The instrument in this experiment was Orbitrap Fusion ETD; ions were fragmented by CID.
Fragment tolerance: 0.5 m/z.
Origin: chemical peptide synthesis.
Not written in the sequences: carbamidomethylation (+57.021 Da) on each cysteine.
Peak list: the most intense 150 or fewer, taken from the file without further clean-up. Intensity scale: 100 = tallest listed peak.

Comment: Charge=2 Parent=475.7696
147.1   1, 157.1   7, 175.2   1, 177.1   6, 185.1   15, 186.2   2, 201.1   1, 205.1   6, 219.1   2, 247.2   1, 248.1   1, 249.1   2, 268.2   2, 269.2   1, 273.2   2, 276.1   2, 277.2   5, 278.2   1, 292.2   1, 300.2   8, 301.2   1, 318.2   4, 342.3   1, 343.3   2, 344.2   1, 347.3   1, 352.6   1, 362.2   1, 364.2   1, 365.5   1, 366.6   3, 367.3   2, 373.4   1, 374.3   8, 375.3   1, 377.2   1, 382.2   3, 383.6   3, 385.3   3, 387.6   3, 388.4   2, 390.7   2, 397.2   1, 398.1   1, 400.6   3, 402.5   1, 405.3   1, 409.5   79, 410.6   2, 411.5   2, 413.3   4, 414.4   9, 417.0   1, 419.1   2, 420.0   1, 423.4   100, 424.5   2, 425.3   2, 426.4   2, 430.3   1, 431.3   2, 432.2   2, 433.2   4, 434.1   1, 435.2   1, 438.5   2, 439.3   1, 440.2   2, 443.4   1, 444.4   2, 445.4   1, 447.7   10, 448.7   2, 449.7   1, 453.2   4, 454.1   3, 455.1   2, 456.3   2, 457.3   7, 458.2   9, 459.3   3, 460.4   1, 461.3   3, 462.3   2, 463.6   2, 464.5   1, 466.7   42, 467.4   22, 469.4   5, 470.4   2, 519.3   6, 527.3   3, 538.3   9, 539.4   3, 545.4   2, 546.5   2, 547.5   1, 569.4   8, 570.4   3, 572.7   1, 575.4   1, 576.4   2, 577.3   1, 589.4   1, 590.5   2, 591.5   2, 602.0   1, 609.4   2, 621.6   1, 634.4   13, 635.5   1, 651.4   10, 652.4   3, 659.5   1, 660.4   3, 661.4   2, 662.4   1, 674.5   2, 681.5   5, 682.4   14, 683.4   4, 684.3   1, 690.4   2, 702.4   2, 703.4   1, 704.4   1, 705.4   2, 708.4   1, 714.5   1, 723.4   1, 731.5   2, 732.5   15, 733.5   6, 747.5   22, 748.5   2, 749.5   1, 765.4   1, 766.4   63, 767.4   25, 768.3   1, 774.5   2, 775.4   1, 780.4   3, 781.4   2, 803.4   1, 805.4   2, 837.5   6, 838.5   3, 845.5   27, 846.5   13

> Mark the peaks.
b7^2 = 423.4, y6 = 766.4, prec-H2O^2 = 466.7, b7 = 845.5, y6 isotope = 767.4, b6 = 732.5, b2 = 185.1, y5-NH3 = 634.4, b7 isotope = 846.5, y5 = 651.4, y4 = 538.3, b5 = 569.4, b3 = 300.2, y7 = 837.5, b6 isotope = 733.5, b4 = 413.3, b5 isotope = 570.4, y4 isotope = 539.4, y5 isotope = 652.4, y7 isotope = 838.5, y3 = 382.2, y2 = 219.1, y5-NH3 isotope = 635.5

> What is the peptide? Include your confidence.
  LADLRYLS (prob. 0.99)

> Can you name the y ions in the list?
y2, y3, y4, y5, y6 and y7.

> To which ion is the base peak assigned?
The annotation at m/z 423.4 is b7^2, which stands for the first 7 residues (LADLRYL), charge 2+.

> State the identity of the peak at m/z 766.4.
The peak at m/z 766.4 belongs to y6, i.e. the last 6 residues (DLRYLS), charge 1+.